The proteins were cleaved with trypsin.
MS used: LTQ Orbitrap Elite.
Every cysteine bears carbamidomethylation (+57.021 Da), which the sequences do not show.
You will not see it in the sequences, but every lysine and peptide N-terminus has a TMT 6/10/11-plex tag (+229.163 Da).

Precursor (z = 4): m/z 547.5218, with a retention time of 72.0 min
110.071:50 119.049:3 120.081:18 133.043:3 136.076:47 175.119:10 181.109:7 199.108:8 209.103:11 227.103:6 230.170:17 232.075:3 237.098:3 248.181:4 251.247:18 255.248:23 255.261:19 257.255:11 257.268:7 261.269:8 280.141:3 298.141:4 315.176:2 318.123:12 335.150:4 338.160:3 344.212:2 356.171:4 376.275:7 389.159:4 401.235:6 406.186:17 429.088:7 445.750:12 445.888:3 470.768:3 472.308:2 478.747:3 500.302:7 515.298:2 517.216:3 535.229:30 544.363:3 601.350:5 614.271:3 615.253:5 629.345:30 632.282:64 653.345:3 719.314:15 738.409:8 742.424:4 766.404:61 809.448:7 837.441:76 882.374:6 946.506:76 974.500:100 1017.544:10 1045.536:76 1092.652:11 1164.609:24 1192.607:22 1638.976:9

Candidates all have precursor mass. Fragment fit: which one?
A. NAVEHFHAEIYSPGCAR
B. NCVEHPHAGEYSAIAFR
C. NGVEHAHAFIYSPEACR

Which one? C, NGVEHAHAFIYSPEACR.

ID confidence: high
Assigned peaks: 110.071 is imm H, 120.081 is imm F, 133.043 is imm C(cam), 136.076 is imm Y, 175.119 is y1, 181.109 is int HA-28, 199.108 is int PE-28, 209.103 is int HA, 227.103 is int PE, 230.170 is whole tag, 232.075 is int AC, 280.141 is int AHA, 298.141 is int PEA, 318.123 is y2-17, 335.150 is y2, 344.212 is b1, 356.171 is int HAF, 389.159 is y3-17, 401.235 is b2, 406.186 is y3, 472.308 is a3, 478.747 is b7-18^2, 500.302 is b3, 517.216 is y4-18, 535.229 is y4, 601.350 is a4, 614.271 is y5-18, 615.253 is y5-17, 629.345 is b4, 632.282 is y5, 653.345 is b10^2, 719.314 is y6, 738.409 is a5, 766.404 is b5, 809.448 is a6, 837.441 is b6, 882.374 is y7, 946.506 is a7, 974.500 is b7, 1017.544 is a8, 1045.536 is b8, 1164.609 is a9, 1192.607 is b9